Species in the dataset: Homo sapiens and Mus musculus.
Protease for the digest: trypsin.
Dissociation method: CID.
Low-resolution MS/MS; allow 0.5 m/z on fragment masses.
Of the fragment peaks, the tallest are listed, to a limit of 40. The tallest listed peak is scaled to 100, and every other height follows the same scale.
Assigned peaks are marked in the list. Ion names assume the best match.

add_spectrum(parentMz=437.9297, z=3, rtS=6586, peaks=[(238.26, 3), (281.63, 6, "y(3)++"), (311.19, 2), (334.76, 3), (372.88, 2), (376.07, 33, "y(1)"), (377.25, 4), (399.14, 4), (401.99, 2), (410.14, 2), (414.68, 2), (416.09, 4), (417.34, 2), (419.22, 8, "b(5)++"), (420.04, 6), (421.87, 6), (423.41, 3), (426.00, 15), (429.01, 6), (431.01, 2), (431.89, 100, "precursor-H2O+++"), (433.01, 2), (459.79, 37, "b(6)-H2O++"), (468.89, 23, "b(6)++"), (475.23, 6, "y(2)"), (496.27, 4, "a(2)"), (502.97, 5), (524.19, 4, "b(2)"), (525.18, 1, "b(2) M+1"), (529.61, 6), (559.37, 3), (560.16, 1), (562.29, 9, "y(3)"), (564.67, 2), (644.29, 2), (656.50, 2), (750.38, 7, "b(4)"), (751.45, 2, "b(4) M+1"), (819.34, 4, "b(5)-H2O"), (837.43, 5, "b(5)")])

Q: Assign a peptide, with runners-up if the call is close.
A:
1. (+229.16)-FFPESVK(+229.16) (0.95)

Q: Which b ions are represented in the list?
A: b2, b4, b5 and b6.

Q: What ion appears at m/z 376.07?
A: m/z 376.07, ion y(1), the last residue (K), charge 1+.

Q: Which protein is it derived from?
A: von Willebrand factor A domain-containing protein 5A (Vwa5a, Q99KC8, Mus musculus), residues 338 to 344.

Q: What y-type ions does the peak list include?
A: y1, y2 and y3.